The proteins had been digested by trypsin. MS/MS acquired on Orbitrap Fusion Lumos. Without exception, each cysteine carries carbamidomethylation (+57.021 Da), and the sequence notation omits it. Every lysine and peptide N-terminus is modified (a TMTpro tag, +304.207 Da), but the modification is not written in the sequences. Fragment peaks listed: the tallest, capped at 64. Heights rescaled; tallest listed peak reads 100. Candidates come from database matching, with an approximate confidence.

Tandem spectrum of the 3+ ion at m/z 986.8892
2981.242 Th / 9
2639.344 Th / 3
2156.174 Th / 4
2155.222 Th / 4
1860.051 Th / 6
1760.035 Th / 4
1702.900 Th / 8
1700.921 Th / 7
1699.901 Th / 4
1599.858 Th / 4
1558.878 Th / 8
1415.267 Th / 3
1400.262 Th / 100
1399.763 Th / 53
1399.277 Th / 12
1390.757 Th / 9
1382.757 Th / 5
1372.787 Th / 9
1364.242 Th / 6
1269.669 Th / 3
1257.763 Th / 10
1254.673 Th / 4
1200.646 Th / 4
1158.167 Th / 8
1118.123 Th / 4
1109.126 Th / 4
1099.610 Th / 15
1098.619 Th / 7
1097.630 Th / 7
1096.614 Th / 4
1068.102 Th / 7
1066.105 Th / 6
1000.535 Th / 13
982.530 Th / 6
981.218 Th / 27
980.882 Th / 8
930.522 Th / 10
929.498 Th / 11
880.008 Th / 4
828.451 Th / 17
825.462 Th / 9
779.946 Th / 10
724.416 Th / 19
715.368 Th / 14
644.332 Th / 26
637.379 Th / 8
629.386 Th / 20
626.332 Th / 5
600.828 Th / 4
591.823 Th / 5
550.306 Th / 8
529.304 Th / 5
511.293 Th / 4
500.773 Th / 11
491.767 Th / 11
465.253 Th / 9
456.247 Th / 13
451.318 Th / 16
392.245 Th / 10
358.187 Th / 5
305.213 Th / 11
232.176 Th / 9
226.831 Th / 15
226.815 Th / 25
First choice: SHDALTAVTSLSVDKTSGEK (0.99)
Mods: only the fixed ones; Theoretical neutral mass: 2957.6491 Da; Precursor mass error: -1.1 ppm; Matched intensity: 56%; Bond coverage: 16 of 19; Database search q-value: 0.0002; Observed mass: 2957.646 Da; Order taken from the database: S10-L11, S12-V13, G18-E19
Assignments: 305.21 is tag ion, 358.19 is b_4++, 392.25 is b_1, 451.32 is y_1, 456.25 is b_6-H2O++, 465.25 is b_6++, 491.77 is b_7-H2O++, 500.77 is b_7++, 511.29 is b_2-H2O, 529.30 is b_2, 550.31 is b_8++, 591.82 is b_9-H2O++, 600.83 is b_9++, 629.39 is y_6++, 637.38 is y_3, 644.33 is b_3, 715.37 is b_4, 724.42 is y_4, 779.95 is y_9++, 825.46 is y_5, 828.45 is b_5, 880.01 is y_11++, 929.50 is b_6, 930.52 is y_12++, 980.88 is parent-H2O+++, 981.22 is parent-NH3+++, 982.53 is b_7-H2O, 1000.54 is b_7, 1066.11 is y_15++, 1099.61 is b_8, 1109.13 is b_16-H2O++, 1118.12 is b_16++, 1158.17 is y_17++, 1200.65 is b_9, 1254.67 is b_19++, 1257.76 is y_6, 1269.67 is b_10-H2O, 1372.79 is y_7, 1382.76 is b_11-H2O, 1558.88 is y_9, 1860.05 is y_12